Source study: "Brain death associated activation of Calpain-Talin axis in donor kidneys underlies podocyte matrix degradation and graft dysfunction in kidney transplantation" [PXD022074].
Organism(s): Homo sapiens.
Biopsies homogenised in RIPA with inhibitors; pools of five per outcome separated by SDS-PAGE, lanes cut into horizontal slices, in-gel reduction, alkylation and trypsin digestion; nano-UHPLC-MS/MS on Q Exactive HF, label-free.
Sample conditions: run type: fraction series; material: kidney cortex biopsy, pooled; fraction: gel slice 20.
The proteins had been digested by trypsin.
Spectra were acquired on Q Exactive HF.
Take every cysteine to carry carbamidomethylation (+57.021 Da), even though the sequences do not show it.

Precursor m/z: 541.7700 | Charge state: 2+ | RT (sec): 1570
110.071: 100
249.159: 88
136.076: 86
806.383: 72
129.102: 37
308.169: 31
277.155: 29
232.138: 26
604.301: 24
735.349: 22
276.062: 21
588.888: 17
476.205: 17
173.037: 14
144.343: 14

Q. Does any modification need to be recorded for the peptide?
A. Modifications to report: none.

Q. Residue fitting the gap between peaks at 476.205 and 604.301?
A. Gap of 128.096 observed, consistent with residue mass 128.095 for lysine (K).

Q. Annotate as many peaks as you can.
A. y2 +GR at 232.14 | y4 +ED at 476.21 | y5 +K at 604.30 | y6 +M at 735.35 | y7 +A at 806.38 | b2 +YL at 277.16 | a2 at 249.16 | immonium Y at 136.08

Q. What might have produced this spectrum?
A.
1. YLAMKEDGR - 0.99

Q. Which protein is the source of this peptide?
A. Fibroblast growth factor 2 (FGF2, P09038), residues 215 to 223.

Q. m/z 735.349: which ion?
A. The m/z 735.349 peak is y6, meaning the last 6 residues (MKEDGR), charge 1+.

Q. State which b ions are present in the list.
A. b2.

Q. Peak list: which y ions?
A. y2, y4, y5, y6 and y7.